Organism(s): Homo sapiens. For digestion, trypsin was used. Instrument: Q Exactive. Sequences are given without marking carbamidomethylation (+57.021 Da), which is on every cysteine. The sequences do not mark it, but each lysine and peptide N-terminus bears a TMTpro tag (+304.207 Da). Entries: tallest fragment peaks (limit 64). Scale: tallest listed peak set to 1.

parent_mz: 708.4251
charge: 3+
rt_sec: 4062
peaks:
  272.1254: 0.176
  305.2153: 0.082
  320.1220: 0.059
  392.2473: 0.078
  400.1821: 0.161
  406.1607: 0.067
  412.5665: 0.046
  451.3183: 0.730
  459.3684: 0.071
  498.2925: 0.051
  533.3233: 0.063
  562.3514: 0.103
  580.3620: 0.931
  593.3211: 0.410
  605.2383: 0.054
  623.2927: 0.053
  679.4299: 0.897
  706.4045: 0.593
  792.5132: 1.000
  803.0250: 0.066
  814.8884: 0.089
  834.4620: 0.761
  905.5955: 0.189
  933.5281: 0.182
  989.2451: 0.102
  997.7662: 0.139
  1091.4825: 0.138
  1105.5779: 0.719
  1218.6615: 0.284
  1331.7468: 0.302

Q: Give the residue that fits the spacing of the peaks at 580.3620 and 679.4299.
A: The gap is 99.0679, which matches valine (V), residue mass 99.0684.

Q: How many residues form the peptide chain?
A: Residue count: 14.

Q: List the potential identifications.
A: SSNIQVGDLIIVEK
Match probability: 99%
Runners-up: -

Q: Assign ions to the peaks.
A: 451.32 (y1); 580.36 (y2); 679.43 (y3); 792.51 (y4); 905.60 (y5); 392.25 (b1); 593.32 (b3); 706.40 (b4); 834.46 (b5); 933.53 (b6); 1105.58 (b8); 1218.66 (b9); 1331.75 (b10); 562.35 (y2-H2O); 272.13 (VGD internal); 400.18 (QVGD internal); 305.22 (intact tag)

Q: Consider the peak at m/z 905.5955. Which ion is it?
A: The peak at m/z 905.5955 is assigned to y5, which represents the last 5 residues (IIVEK), charge 1+.

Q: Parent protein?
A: Probable phospholipid-transporting ATPase IIA (ATP9A, O75110), residues 152 to 165.